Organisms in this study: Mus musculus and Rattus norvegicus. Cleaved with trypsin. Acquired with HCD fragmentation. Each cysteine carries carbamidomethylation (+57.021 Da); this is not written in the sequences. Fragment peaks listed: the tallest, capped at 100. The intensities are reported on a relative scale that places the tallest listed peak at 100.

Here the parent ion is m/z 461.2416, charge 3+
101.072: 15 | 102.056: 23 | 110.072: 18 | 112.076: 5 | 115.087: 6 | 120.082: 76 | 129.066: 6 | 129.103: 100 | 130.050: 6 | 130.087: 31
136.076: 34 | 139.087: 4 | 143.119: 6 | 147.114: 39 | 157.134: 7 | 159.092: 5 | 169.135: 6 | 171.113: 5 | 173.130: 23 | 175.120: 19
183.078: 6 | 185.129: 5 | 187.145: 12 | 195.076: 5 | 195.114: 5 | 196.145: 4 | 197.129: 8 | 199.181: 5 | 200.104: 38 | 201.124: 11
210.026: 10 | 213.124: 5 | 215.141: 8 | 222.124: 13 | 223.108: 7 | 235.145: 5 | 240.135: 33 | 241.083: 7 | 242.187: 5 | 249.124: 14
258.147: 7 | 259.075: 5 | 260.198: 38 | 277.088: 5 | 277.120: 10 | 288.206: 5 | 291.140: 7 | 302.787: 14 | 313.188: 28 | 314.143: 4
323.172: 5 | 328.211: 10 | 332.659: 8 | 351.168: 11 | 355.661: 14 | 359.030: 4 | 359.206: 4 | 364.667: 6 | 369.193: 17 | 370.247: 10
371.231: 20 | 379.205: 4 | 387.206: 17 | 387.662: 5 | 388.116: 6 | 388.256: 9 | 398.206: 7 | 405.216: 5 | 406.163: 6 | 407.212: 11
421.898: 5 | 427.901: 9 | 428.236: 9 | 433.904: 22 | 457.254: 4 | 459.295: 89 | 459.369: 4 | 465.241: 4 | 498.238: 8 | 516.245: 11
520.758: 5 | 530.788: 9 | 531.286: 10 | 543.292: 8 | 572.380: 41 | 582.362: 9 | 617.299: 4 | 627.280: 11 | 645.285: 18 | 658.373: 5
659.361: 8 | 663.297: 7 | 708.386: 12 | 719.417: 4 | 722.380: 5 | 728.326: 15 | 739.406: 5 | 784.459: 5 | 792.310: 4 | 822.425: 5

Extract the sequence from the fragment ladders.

The precursor ion (m/z 461.2416, charge 3+) has a neutral mass of 1380.703 Da.

y-ion ladder, read starting at the C-terminus, from H2O plus a proton (19.018):
y1 147.114: +128.096 = K
y2 260.198: +113.084 = L/I
y3 388.256: +128.058 = Q
y4 459.295: +71.039 = A
y5 572.380: +113.085 = L/I
y6 719.417: +147.037 = M(+15.99)
MH+ - last y ion: 662.29 = residues left unassigned

b ladder from the N-terminus, baseline proton = 1.007:
b2 258.147: +257.140 = a gap consistent with E + K, or R + T
b3 405.216: +147.069 = F
b5 663.297: +258.081 = tentatively E + E

These singly charged ions give only part of the sequence: (257.140 Da)F(258.081 Da)M[Oxidation]LAQLK. Mass does not tell L from I, so L stands for either.

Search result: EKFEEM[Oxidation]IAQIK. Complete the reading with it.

257.140: EK, 257.138 by calculation
258.081: EE, 258.085 by calculation
Total: 1380.696 Da calculated, 1380.703 Da from the precursor.

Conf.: 0.99
Matched peaks:
y1: 147.114
y2: 260.198
y3: 388.256
y4: 459.295
y5: 572.380
y6: 719.417
b2: 258.147
b3: 405.216
b5: 663.297
y1-H2O: 129.103
y1-NH3: 130.087
y2-H2O: 242.187
y3-H2O: 370.247
y3-NH3: 371.231
y7-CH4SO: 784.459
b2-H2O: 240.135
b3-H2O: 387.206
b4-H2O: 516.245
b5-H2O: 645.285
a1: 102.056
IAQ internal: 313.188
FEE internal: 406.163
imm(Q): 101.072
imm(F): 120.082